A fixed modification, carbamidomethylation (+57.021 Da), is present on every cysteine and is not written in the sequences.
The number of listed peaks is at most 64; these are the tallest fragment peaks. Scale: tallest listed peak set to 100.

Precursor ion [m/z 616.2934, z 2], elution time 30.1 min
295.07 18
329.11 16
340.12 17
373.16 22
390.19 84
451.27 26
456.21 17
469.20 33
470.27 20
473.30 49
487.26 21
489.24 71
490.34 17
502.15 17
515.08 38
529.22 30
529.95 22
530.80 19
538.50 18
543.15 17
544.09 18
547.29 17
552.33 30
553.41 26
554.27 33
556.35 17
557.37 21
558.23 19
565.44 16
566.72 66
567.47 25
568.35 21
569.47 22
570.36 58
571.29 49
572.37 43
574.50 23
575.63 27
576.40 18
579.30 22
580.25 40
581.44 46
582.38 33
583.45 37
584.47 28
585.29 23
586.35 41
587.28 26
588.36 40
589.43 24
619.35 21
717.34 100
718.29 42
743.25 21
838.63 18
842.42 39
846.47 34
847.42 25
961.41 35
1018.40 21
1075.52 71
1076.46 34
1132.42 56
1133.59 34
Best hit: VGGGS[Formyl]EVEVNEK (prob. 75%)
Fragment matches: {"373.16": "y3-NH3", "390.19": "y3", "489.24": "y4", "490.34": "y4 13C", "515.08": "b6", "538.50": "y10^2", "566.72": "y11^2", "717.34": "y6", "718.29": "y6 13C", "743.25": "b8", "842.42": "b9", "846.47": "y7", "961.41": "y8", "1018.40": "y9", "1075.52": "y10", "1076.46": "y10 13C", "1132.42": "y11", "1133.59": "y11 13C"}

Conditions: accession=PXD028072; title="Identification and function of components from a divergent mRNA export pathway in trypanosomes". The origin of the sample is Trypanosoma cruzi Dm28c. The study looks for protein interactors of the mRNA export factors TcSub2 and TceIF4AIII in Trypanosoma cruzi, to find new parts of the trypanosome mRNA maturation and export machinery. Each bait purification is paired with a wild-type control purification. Sample conditions: strain: Dm28c; treatment: pull-down bait TcSub2. Enzyme: trypsin. MS instrument: LTQ Orbitrap XL ETD. Expect fragment mass errors of up to 0.5 m/z.